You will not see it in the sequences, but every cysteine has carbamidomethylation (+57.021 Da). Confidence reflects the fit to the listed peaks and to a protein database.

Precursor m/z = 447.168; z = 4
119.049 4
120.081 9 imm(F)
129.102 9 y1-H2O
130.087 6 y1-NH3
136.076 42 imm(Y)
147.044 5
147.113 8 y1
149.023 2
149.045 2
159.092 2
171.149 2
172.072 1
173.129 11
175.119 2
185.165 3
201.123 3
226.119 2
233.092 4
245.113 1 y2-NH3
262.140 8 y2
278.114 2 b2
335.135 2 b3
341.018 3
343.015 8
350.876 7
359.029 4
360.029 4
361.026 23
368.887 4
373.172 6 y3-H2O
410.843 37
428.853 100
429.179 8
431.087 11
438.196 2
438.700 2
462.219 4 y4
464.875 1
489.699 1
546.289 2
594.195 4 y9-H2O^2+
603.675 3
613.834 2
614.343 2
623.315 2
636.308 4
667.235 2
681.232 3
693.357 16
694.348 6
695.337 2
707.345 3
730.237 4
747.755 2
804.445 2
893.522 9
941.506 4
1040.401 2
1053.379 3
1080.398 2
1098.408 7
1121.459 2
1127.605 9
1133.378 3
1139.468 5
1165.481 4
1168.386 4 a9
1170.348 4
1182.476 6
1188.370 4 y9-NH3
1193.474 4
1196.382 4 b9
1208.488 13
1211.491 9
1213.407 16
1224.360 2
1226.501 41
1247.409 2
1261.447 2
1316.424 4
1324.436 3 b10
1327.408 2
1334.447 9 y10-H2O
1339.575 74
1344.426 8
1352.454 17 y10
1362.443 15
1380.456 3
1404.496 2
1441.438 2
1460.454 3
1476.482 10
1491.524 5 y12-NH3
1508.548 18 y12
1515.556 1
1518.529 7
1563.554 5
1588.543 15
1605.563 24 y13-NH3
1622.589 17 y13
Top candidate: YNGVFQECCQAEDK with a calcium ion in place of two protons (+37.947 Da) (unlocalised), 0.90
Species: Bos taurus
Precursor neutral mass: 1784.643 Da

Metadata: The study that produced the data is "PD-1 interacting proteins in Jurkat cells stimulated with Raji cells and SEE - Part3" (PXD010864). The sample analysed here came from Homo sapiens. Conditions of this sample: strain: Jurkat T cells with Raji B cells; material: cell lysate; extract: Strep-Tactin affinity purification of PD-1 complexes. The proteins underwent trypsin digestion. The measurements were made on Orbitrap Fusion Lumos. The peak lists were processed by MaxQuant, which moves fragments of known charge to their 1+ m/z.